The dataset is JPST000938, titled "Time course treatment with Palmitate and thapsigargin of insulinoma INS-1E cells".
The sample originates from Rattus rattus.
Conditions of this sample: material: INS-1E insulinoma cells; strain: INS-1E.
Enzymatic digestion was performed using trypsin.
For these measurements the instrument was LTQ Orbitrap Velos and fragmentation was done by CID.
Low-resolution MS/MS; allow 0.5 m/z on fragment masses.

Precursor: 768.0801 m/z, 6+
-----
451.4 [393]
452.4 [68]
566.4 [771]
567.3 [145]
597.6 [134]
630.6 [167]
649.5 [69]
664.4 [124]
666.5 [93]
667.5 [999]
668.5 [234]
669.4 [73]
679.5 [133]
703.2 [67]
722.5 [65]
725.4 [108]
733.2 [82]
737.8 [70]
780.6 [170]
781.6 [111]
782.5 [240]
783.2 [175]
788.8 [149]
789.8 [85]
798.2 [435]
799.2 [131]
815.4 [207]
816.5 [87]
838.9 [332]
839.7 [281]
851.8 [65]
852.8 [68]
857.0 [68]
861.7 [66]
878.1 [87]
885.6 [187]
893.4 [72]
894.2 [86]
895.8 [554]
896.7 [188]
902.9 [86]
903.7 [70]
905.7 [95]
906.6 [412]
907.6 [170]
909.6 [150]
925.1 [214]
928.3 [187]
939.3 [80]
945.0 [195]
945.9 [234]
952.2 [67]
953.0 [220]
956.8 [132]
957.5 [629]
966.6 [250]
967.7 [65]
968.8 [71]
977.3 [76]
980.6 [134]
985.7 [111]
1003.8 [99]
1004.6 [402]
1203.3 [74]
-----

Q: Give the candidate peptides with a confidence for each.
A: [iTRAQ8plex]-M[Oxidation]LAEDELRDAVLLVFANK[iTRAQ8plex]QDLPNAM[Oxidation]NAAEITDK[iTRAQ8plex]
Conf.: near certain, 99%

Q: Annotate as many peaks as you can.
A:
m/z 451.4: y1
m/z 566.4: y2
m/z 567.3: y2 M+1
m/z 649.5: y3-H2O
m/z 667.5: y3
m/z 668.5: y3 M+1
m/z 733.2: b10++
m/z 780.6: y4
m/z 781.6: y4 M+1
m/z 782.5: b11++
m/z 798.2: y12++
m/z 838.9: b12++
m/z 857.0: y18+++
m/z 895.8: b13++
m/z 909.6: y5
m/z 980.6: y6

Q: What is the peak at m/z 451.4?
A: Identity of m/z 451.4: y1 - the last residue (K), charge 1+.

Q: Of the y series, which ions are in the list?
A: y1, y2, y3, y4, y5, y6, y12 and y18.

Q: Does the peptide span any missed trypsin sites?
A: 2 (after R8 and K18).